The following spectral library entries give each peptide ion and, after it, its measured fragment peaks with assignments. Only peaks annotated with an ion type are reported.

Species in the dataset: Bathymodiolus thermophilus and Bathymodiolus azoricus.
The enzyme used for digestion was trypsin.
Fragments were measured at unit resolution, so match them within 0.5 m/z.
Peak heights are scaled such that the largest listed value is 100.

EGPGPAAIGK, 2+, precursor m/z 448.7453
1) 204.1|22 [y2]
2) 317.4|23 [y3]
3) 323.3|11 [b4-18]
4) 355.9|41 [y8^2+]
5) 388.4|11 [y4]
6) 389.4|2 [y4 13C]
7) 439.9|100 [precursor-18^2+]
8) 459.4|2 [y5]
9) 491.3|16 [b6-18]
10) 492.3|4 [b6-18 13C]
11) 556.4|23 [y6]
12) 557.4|7 [y6 13C]
13) 562.3|25 [b7-18]
14) 563.3|5 [b7-18 13C]
15) 613.5|3 [y7]
16) 614.3|2 [y7 13C]
17) 675.4|22 [b8-18]
18) 676.4|7 [b8-18 13C]
19) 710.5|2 [y8]
20) 732.4|3 [b9-18]
Probability: 0.99